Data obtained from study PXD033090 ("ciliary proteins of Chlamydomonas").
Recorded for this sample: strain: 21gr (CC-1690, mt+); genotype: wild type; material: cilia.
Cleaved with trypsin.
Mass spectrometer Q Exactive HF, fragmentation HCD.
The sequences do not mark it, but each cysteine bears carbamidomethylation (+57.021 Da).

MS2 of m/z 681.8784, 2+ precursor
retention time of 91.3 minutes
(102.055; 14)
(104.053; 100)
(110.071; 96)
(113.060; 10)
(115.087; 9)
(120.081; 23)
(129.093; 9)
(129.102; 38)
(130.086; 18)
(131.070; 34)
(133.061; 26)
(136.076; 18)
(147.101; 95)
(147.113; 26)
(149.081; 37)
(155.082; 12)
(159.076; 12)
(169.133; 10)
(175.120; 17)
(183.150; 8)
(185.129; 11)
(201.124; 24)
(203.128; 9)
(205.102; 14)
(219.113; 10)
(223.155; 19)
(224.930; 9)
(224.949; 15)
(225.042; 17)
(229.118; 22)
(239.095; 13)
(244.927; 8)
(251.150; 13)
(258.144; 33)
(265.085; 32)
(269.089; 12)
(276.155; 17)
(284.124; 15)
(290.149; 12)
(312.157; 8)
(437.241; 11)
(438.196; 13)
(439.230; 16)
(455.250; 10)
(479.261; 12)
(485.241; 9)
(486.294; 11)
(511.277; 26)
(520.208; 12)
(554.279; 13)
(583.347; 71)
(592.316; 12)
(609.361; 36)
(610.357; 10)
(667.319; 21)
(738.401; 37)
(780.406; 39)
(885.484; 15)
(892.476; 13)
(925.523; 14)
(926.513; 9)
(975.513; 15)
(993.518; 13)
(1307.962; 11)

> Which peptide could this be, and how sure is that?
#1 VELHGMIPPIEK | 99%

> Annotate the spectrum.
imm E 102.055, imm M 104.053, imm H 110.071, y_1-H2O 129.102, y_1-NH3 130.086, y_1 147.113, a_2 201.124, b_2 229.118, y_2-H2O 258.144, y_2 276.155, internal PPIE 437.241, b_8^2 439.230, b_4 479.261, y_4 486.294, y_9^2 511.277, y_5 583.347, b_6 667.319, b_7 780.406

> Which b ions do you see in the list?
b2, b4, b6, b7 and b8.

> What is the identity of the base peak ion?
The ion observed at m/z 104.053 is imm M. It represents the immonium ion of methionine.

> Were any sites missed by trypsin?
Missed sites: 0.

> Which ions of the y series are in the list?
y1, y2, y4, y5 and y9.